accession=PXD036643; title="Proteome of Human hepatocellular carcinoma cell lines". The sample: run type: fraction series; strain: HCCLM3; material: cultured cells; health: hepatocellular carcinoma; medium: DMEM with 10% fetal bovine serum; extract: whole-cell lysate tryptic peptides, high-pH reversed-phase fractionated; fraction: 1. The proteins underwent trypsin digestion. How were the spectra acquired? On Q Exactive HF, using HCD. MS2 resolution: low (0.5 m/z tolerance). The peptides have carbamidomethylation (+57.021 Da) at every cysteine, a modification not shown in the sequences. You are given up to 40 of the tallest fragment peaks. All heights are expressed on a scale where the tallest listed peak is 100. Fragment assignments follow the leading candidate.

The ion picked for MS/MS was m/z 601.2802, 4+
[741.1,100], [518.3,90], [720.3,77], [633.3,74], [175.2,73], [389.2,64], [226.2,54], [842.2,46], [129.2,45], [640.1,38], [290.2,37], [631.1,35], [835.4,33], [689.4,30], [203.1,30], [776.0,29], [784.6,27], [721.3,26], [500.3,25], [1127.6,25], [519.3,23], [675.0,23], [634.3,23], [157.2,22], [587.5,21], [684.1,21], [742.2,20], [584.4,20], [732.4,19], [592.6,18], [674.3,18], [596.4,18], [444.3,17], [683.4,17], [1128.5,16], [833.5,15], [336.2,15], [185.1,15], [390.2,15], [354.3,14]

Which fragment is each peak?
157.2: y1-H2O, 175.2: y1, 226.2: b2, 290.2: y2, 336.2: b3-H2O, 354.3: b3, 389.2: y3, 390.2: y3 M+1, 500.3: y4-H2O, 518.3: y4, 519.3: y4 M+1, 587.5: b11-H2O^2+, 596.4: b11^2+, 631.1: b12-H2O^2+, 633.3: y5, 634.3: y5 M+1, 640.1: b12^2+, 674.3: b13-H2O^2+, 683.4: b13^2+, 720.3: y6, 721.3: y6 M+1, 741.1: b14^2+, 784.6: b15^2+, 835.4: y7, 842.2: b16^2+

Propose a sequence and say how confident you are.
KPKPERPPSSSSSDSDSDEVDR - 0.99

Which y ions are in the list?
y1, y2, y3, y4, y5, y6 and y7.